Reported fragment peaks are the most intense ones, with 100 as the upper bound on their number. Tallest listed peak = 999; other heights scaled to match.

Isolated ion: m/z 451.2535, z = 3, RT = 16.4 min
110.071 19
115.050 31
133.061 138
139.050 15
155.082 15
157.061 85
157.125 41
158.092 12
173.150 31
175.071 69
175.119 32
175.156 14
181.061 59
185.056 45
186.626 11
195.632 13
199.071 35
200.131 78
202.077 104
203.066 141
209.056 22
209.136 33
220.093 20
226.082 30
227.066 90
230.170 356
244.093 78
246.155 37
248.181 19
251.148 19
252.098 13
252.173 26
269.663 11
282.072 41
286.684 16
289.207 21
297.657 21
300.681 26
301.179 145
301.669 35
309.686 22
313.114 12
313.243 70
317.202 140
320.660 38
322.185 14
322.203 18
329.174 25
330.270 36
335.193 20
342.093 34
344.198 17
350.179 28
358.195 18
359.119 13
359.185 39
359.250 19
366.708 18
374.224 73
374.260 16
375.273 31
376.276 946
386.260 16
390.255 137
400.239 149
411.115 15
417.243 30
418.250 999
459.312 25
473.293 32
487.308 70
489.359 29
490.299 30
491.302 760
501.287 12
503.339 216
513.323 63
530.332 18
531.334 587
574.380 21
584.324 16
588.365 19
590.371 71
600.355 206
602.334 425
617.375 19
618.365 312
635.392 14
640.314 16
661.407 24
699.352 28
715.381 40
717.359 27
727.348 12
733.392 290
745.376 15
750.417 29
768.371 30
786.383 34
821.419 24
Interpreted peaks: 175.071 -> int(SD-CO), 185.056 -> int(SD-H2O), 203.066 -> int(SD), 230.170 -> whole tag, 244.093 -> int(DQ), 246.155 -> y2^2+, 289.207 -> a1, 301.179 -> y3-H2O^2+, 301.669 -> y3-NH3^2+, 317.202 -> b1, 359.119 -> int(DQD), 359.185 -> y4-NH3^2+, 359.250 -> y1-NH3, 376.276 -> y1, 390.255 -> a2, 400.239 -> b2-H2O, 418.250 -> b2, 473.293 -> y2-H2O, 491.302 -> y2, 503.339 -> a3, 513.323 -> b3-H2O, 531.334 -> b3, 590.371 -> a4, 600.355 -> b4-H2O, 602.334 -> y3-NH3, 618.365 -> b4, 715.381 -> b5-H2O, 717.359 -> y4-NH3, 733.392 -> b5, 821.419 -> y5
Suggested sequence: [+229.1629]-STLSDQDK[+229.1629]
Chance of being right: 80%
Alternatives: [+229.1629]-TSLSDQDK[+229.1629] (20%)

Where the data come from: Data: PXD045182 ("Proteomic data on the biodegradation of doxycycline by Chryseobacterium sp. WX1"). The specimen is from Chryseobacterium sp. P567. Conditions of this sample: strain: WX1; material: cells; time: 24 h; medium: doxycycline degradation medium. Protein cleavage by trypsin. Spectra from Orbitrap Exploris 480, fragmentation method HCD.